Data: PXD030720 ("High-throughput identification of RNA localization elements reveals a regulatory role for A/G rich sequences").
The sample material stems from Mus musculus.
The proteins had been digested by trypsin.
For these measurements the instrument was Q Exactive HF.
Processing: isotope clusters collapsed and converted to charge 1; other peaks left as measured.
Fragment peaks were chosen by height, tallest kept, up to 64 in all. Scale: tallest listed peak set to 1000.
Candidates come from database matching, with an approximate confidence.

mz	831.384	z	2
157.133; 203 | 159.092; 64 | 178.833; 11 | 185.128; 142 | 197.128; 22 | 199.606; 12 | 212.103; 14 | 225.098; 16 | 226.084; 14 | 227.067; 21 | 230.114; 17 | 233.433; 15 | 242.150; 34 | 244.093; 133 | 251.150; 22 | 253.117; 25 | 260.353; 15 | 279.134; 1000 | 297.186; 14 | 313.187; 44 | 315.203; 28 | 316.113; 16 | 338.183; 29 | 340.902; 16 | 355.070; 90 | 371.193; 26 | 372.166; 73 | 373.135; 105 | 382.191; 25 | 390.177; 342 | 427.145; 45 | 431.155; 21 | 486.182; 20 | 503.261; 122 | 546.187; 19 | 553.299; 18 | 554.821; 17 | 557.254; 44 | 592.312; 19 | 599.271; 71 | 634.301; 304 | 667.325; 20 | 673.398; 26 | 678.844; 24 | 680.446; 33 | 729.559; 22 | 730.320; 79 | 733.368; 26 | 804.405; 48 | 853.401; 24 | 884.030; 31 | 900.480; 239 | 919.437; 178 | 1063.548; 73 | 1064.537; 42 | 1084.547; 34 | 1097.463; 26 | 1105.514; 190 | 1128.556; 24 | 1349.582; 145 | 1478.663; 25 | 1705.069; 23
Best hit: ALQDEWDAVMLHSF [very strong, 99%]
Modified residues: none
Formula: C75H108N18O23S
Intensity explained: 53%
Protein: Pre-mRNA-processing factor 19 (Prpf19, Q99KP6)
Protein positions: 77-90
Protein's organism: Mus musculus
Peptide ends: one end was not made by the enzyme
Order not shown by the fragments: A1-L2, D4-E5, S13-F14
Fragment annotation:
157.133; 203 (a2) | 159.092; 64 (imm. W) | 178.833; 11 (unknown) | 185.128; 142 (b2) | 197.128; 22 (unknown) | 199.606; 12 (unknown) | 212.103; 14 (unknown) | 225.098; 16 (internal HS) | 226.084; 14 (unknown) | 227.067; 21 (unknown) | 230.114; 17 (unknown) | 233.433; 15 (unknown) | 242.150; 34 (internal LQ) | 244.093; 133 (internal QD) | 251.150; 22 (internal LH) | 253.117; 25 (y2) | 260.353; 15 (unknown) | 279.134; 1000 (unknown) | 297.186; 14 (unknown) | 313.187; 44 (b3) | 315.203; 28 (unknown) | 316.113; 16 (unknown) | 338.183; 29 (internal LHS) | 340.902; 16 (unknown) | 355.070; 90 (unknown) | 371.193; 26 (unknown) | 372.166; 73 (y3-H2O) | 373.135; 105 (internal QDE) | 382.191; 25 (internal MLH) | 390.177; 342 (y3) | 427.145; 45 (unknown) | 431.155; 21 (internal DEW) | 486.182; 20 (unknown) | 503.261; 122 (y4) | 546.187; 19 (unknown) | 553.299; 18 (unknown) | 554.821; 17 (unknown) | 557.254; 44 (b5) | 592.312; 19 (unknown) | 599.271; 71 (unknown) | 634.301; 304 (y5) | 667.325; 20 (unknown) | 673.398; 26 (unknown) | 678.844; 24 (unknown) | 680.446; 33 (unknown) | 729.559; 22 (unknown) | 730.320; 79 (y12-H2O 2+) | 733.368; 26 (y6) | 804.405; 48 (y7) | 853.401; 24 (unknown) | 884.030; 31 (unknown) | 900.480; 239 (unknown) | 919.437; 178 (y8) | 1063.548; 73 (unknown) | 1064.537; 42 (unknown) | 1084.547; 34 (unknown) | 1097.463; 26 (unknown) | 1105.514; 190 (y9) | 1128.556; 24 (unknown) | 1349.582; 145 (y11) | 1478.663; 25 (b13-H2O) | 1705.069; 23 (unknown)